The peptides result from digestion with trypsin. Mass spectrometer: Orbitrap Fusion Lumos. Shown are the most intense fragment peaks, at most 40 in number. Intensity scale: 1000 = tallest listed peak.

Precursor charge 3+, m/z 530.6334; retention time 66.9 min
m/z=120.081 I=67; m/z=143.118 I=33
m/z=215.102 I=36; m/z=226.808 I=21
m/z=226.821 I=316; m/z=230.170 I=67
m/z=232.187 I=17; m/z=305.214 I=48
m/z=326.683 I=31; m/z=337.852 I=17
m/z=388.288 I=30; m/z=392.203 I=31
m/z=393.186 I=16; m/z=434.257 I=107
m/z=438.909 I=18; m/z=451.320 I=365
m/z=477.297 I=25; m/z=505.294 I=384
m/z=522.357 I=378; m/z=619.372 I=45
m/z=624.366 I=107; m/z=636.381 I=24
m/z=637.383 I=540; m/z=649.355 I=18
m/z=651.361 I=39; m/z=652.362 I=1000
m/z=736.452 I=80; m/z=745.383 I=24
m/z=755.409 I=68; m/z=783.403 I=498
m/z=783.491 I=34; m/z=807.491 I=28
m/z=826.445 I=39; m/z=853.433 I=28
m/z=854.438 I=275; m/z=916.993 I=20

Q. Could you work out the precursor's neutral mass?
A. The value is 1588.878 Da, the product of (m/z − 1.00728) and 3.

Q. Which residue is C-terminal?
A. It is lysine (K).

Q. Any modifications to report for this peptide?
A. Yes, the peptide has a TMTpro tag on the N-terminus and a TMTpro tag on K9.

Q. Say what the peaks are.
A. 451.320 = y1 +K[TMTpro], 522.357 = y2 +A, 637.383 = y3 +D, 736.452 = y4 +V, 807.491 = y5 +A, 434.257 = b1 +[TMTpro]-E, 505.294 = b2 +A, 652.362 = b3 +F, 783.403 = b4 +M, 854.438 = b5 +A, 619.372 = y3-H2O, 477.297 = a2, 624.366 = a3, 755.409 = a4, 826.445 = a5, 215.102 = internal VD, 120.081 = immonium F, 305.214 = cleaved tag

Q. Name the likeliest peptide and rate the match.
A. [TMTpro]-EAFMAVDAK[TMTpro] (very strong, 99%)

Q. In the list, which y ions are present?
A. y1, y2, y3, y4 and y5.

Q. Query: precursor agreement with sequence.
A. Referenced to the computed m/z of 530.6333, the error is +0.2 ppm.

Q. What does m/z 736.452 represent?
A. At m/z 736.452: y4, corresponding to the last 4 residues (VDAK), charge 1+.